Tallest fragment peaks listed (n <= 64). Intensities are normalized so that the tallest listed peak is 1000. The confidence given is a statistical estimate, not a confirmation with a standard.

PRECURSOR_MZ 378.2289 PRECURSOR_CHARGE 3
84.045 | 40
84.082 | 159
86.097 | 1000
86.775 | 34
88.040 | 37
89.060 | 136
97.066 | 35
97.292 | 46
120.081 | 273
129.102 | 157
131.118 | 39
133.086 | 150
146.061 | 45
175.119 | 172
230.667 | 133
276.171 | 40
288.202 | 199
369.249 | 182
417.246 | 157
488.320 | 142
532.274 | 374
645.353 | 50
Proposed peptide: FKLVIDELR, 99%
PTMs: none; Monoisotopic mass: 1131.6652 Da; Precursor error: -0.3 ppm; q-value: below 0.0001; Source protein: Response regulator PleD (pleD, B8GZM2); Organism: Caulobacter vibrioides; Precursor neutral mass: 1131.665 Da; Stretches of unproven order: F1-K2, L3-V4
Ion assignments: 175.119 [y1]; 288.202 [y2]; 417.246 [y3]; 532.274 [y4]; 645.353 [y5]; 276.171 [b2]; 488.320 [b4]; 84.045 [immonium E-H2O]; 84.082 [immonium K-NH3]; 86.097 [immonium L/I]; 88.040 [immonium D]; 120.081 [immonium F]

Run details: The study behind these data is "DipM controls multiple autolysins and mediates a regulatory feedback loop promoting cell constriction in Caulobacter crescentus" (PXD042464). The sample analysed here came from Caulobacter vibrioides. Experimental condition: strain: NA1000 derivative; material: cells; extract: anti-FLAG co-immunoprecipitation after formaldehyde crosslinking. Proteolysis: trypsin. Peptides were fragmented with HCD and the spectra were recorded on Q Exactive Plus.